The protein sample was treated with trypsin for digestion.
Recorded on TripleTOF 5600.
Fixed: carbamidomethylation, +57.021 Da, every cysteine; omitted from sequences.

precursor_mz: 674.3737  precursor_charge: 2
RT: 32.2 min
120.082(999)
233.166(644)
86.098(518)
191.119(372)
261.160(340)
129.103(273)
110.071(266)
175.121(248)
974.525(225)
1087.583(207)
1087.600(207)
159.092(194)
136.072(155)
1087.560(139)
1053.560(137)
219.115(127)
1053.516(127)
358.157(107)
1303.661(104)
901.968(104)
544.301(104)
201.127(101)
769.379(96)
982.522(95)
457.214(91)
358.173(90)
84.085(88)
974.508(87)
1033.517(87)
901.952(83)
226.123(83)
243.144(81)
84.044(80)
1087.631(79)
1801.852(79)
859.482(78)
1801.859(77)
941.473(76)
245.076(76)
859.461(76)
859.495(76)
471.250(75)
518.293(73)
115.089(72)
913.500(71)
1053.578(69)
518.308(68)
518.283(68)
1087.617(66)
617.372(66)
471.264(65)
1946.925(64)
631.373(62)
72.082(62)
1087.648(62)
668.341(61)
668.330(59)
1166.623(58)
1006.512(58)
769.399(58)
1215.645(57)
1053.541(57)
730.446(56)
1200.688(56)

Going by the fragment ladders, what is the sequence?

For precursor m/z 674.3737 and charge 2+: neutral mass 1346.733 Da.

Here is the y series, read from the C-terminus and starting from water plus a proton (19.018):
y ion 518.293: +499.275 = an unassigned stretch
y ion 617.372: +99.079 = V
y ion 730.446: +113.074 = L/I
y ion 859.482: +129.036 = E
y ion 974.508: +115.026 = D
y ion 1087.600: +113.092 = L/I
y ion 1200.688: +113.088 = L/I
Last y ion to MH+: 147.05 = F

The steps fix FLLDELV[gap 499.275], where a mass stands for residues that they leave open. I and L are not distinguished.

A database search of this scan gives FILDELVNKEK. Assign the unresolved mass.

The gap of 499.275 is NKEK, calculated 499.275.
The peptide's calculated mass is 1346.745 Da.

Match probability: 0.99
Peak annotations:
72.082 immonium V
84.044 immonium E-H2O
86.098 immonium L/I
120.082 immonium F
129.103 y(1)-H2O
233.166 a(2)
261.160 b(2)
471.264 b(4)-H2O
518.293 y(4)
544.301 y(9) 2+
617.372 y(5)
730.446 y(6)
859.482 y(7)
974.508 y(8)
1087.600 y(9)
1200.688 y(10)